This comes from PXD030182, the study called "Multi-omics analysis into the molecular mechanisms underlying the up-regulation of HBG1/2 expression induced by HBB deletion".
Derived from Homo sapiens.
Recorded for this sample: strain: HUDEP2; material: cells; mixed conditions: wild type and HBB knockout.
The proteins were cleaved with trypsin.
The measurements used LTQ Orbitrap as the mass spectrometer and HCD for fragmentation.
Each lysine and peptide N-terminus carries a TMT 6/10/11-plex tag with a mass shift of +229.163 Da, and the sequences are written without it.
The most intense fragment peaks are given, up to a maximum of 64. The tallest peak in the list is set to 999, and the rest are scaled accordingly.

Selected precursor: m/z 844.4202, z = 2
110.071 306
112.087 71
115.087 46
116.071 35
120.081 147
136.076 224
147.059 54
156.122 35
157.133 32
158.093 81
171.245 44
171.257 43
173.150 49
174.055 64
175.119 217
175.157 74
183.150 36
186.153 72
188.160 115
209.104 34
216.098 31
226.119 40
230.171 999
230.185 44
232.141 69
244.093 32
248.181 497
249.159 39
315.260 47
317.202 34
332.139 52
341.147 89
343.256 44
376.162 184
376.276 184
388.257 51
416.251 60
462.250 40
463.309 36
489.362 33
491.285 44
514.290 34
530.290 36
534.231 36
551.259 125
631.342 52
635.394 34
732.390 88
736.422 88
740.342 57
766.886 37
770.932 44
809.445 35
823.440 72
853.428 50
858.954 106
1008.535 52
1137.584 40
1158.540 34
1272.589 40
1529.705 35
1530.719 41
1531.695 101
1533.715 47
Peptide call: WNTTLYEGTW(diox)R
Est. probability: 0.90
Other candidates: none in contention
Theoretical neutral mass: 1686.8205 Da; Precursor mass error: +3.2 ppm; Explained intensity: 43%; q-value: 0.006; From protein: Calpain-1 catalytic subunit (CAPN1, P07384); Observed mass: 1686.826 Da
Peak annotations:
112.087  immonium R-NH3
136.076  immonium Y
158.093  y1-NH3
175.119  y1
230.171  intact tag
332.139  y5-NH3++
376.162  y2-NH3
388.257  a1
416.251  b1
530.290  b2
534.231  y4-NH3
551.259  y4
631.342  b3
732.390  b4
1008.535  b6
1137.584  b7
1158.540  y9
1272.589  y10